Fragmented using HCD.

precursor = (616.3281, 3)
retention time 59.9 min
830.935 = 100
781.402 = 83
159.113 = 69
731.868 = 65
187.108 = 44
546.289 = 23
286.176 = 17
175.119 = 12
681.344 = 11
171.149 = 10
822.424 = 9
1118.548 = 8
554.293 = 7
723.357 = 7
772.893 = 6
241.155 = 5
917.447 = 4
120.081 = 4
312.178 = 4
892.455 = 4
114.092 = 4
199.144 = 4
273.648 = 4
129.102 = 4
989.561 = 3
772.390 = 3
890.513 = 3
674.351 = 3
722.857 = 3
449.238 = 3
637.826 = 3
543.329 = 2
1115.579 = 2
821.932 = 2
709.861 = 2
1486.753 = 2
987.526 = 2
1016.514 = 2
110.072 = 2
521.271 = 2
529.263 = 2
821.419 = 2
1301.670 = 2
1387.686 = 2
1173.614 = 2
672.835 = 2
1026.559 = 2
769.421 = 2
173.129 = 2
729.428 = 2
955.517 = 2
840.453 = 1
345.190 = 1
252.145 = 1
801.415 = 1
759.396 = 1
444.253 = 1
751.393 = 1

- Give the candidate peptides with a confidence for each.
  SVVVTSRPEAFQPHHR (99%)

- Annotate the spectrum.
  [(110.072, "Imm-H"), (120.081, "Imm-F"), (159.113, "a2"), (171.149, "internal-VV-CO"), (175.119, "y1"), (187.108, "b2"), (199.144, "internal-VV"), (273.648, "y4++"), (286.176, "b3"), (312.178, "y2"), (345.190, "internal-TSR"), (444.253, "internal-VTSR"), (449.238, "y3"), (521.271, "y13+++"), (529.263, "y4-NH3"), (546.289, "y4"), (554.293, "y14+++"), (637.826, "y10++"), (672.835, "y11-NH3++"), (674.351, "y5"), (681.344, "y11++"), (722.857, "y12-H2O++"), (723.357, "y12-NH3++"), (729.428, "b7"), (731.868, "y12++"), (759.396, "b14-H2O++"), (772.390, "y13-H2O++"), (772.893, "y13-NH3++"), (781.402, "y13++"), (821.419, "y6"), (821.932, "y14-H2O++"), (822.424, "y14-NH3++"), (830.935, "y14++"), (892.455, "y7"), (955.517, "b9"), (1026.559, "b10"), (1118.548, "y9")]